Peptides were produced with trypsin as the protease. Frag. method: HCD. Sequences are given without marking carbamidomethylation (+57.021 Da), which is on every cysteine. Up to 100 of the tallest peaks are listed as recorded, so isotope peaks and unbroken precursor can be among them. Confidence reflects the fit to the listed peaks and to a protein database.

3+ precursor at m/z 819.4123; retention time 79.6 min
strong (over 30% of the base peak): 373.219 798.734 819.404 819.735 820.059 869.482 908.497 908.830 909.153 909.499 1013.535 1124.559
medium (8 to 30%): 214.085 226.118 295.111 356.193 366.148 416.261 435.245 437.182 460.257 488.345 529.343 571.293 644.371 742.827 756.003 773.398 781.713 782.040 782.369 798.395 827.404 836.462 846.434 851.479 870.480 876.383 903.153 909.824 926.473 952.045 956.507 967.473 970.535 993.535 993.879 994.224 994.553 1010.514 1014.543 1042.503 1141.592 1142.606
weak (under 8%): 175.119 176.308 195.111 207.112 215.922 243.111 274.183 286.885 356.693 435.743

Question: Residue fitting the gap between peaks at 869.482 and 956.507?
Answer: For a gap of 87.025, the match is serine (S), with residue mass 87.032.

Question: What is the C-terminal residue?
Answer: Arginine, written R.

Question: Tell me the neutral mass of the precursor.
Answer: 2455.215 Da, from (m/z − 1.00728) × 3.

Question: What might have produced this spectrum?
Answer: NPYPVQQVNQFQGSPQDIAAVR (confidence 99%)

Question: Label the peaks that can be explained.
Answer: y8 at 869.482, y10 at 1013.535, y11-NH3 at 1124.559, b7 at 827.404, y9 at 956.507, y8 iso1 at 870.480, y5 at 529.343, b8 at 926.473, y11 at 1141.592, y10 iso1 at 1014.543, y8-H2O at 851.479, y8++ at 435.245, y6 at 644.371, internal-VQQ at 356.193, y4 at 416.261, y8++ iso1 at 435.743, y1 at 175.119, y2 at 274.183

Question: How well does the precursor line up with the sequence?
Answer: The deviation from the calculated m/z of 819.4154 is -3.8 ppm.

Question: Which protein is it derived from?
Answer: Mastermind-like protein 3 (MAML3, Q96JK9), residues 794 to 815.